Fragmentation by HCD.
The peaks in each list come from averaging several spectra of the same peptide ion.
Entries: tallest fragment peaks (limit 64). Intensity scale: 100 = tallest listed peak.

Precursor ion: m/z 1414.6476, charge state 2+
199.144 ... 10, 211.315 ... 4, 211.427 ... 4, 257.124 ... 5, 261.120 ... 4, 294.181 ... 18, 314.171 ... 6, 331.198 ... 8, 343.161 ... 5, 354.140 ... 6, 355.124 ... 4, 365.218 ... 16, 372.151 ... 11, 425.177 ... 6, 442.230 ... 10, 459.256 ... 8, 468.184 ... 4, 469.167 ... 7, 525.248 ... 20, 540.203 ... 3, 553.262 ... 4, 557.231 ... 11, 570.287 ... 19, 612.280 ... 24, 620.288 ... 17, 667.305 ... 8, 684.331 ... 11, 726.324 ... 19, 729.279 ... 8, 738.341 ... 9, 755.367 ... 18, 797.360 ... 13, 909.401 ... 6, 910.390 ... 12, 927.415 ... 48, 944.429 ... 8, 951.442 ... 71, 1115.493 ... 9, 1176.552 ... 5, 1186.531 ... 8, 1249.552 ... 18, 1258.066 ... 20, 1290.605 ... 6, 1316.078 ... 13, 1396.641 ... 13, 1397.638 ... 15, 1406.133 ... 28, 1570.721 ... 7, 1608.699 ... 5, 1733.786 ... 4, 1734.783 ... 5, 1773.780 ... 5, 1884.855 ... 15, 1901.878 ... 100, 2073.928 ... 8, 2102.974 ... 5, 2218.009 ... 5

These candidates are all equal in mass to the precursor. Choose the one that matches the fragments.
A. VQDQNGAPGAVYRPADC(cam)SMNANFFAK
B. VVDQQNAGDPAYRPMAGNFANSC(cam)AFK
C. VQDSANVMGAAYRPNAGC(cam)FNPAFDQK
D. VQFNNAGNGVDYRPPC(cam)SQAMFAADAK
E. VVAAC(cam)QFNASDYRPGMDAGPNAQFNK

VVDQQNAGDPAYRPMAGNFANSC(cam)AFK, choice B. Matched b and y ions stand at 2 for A, 24 for B, 1 for C, 0 for D and 2 for E.

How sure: high, 99%
Matched peaks:
  294.181 y2
  365.218 y3
  525.248 y4
  612.280 y5
  726.324 y6
  797.360 y7
  944.429 y8
  1115.493 y10
  1186.531 y11
  1570.721 y14
  1733.786 y15
  1901.878 y17
  951.442 y17(2+)
  2073.928 y19
  1258.066 y23(2+)
  199.144 b2
  314.171 b3
  442.230 b4
  570.287 b5
  684.331 b6
  755.367 b7
  927.415 b9
  1884.855 b18
  2102.974 b20
  1249.552 y23-NH3(2+)
  553.262 b5-NH3
  667.305 b6-NH3
  738.341 b7-NH3
  909.401 b9-H2O
  910.390 b9-NH3
  1397.638 b13-NH3
  1406.133 precursor-NH3(2+)
  257.124 internal QQ
  343.161 internal VDQ
  372.151 internal DQQ
  1734.783 y15 isotope